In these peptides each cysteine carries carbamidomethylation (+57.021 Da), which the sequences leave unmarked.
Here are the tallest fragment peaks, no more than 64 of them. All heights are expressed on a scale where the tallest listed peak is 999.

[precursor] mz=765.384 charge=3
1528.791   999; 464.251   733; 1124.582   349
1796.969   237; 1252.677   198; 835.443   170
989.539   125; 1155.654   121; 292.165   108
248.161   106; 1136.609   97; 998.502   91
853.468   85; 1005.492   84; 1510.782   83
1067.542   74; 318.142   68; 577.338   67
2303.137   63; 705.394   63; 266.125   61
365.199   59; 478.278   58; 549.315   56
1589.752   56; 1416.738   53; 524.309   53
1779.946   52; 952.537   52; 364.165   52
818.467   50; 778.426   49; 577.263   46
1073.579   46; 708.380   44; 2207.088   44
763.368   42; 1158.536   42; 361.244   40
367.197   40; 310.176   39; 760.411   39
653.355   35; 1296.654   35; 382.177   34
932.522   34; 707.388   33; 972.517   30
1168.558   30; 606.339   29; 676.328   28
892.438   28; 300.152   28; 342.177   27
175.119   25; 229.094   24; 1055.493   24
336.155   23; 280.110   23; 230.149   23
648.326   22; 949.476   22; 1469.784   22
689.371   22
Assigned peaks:
m/z 310.176: y2
m/z 367.197: y3
m/z 464.251: y4
m/z 577.338: y5
m/z 705.394: y6
m/z 932.522: y8
m/z 989.539: y9
m/z 1136.609: y10
m/z 1296.654: y11
m/z 266.125: b3
m/z 365.199: b4
m/z 478.278: b5
m/z 549.315: b6
m/z 606.339: b7
m/z 707.388: b8
m/z 778.426: b9
m/z 835.443: b10
m/z 998.502: b11
m/z 1158.536: b12
m/z 1589.752: b16
m/z 292.165: y2-18
m/z 972.517: y9-17
m/z 689.371: b8-18
m/z 760.411: b9-18
m/z 318.142: int(PGY)
Ranking:
1. GAHVIAGTAGYCFGNLQIPGYK (confidence 0.99)
Theoretical neutral mass: 2293.1314 Da | Bond coverage: 17 of 21 | From protein: Phosphoribosylformylglycinamidine synthase (NEMVEDRAFT_v1g79992, A7RFF5) | Neutral mass: 2293.130 Da | Stretches of unproven order: G1-H3, N15-L16, Y21-K22

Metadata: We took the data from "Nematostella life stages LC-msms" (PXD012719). Sample origin: Nematostella vectensis. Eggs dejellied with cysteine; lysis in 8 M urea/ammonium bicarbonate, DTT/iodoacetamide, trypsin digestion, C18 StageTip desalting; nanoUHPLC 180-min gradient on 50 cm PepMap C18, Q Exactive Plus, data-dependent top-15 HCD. Digestion of the proteins employed trypsin. Fragment peaks have been charge-reduced to 1+ wherever their charge could be determined.